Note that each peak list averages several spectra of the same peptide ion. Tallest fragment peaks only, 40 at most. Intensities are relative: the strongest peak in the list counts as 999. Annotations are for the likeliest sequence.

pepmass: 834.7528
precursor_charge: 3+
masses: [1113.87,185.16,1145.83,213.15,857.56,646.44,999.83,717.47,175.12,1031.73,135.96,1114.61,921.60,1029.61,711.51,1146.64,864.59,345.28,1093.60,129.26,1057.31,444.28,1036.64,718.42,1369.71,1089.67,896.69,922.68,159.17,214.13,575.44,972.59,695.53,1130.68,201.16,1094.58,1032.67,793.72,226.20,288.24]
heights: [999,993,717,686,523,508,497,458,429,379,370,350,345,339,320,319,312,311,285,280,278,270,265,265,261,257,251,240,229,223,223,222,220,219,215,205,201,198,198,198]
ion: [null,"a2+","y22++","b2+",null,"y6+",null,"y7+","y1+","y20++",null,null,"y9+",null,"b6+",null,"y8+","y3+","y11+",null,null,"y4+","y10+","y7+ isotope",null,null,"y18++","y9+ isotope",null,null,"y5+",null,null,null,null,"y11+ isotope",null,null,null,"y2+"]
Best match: VLLDNRPPQTSSTGN[+0.9840]GM[+15.9949]AAMVGLR
Match confidence: confident, 98%
Matched intensity: 54%
Bond coverage: 14 of 23
Residues the ladder does not order: V1-L2, L3-D4, N5-R6, P7-T13

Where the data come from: The sample under study is from Zea mays. MS2 fragmentation method: HCD. Fragment tolerance: 0.5 m/z.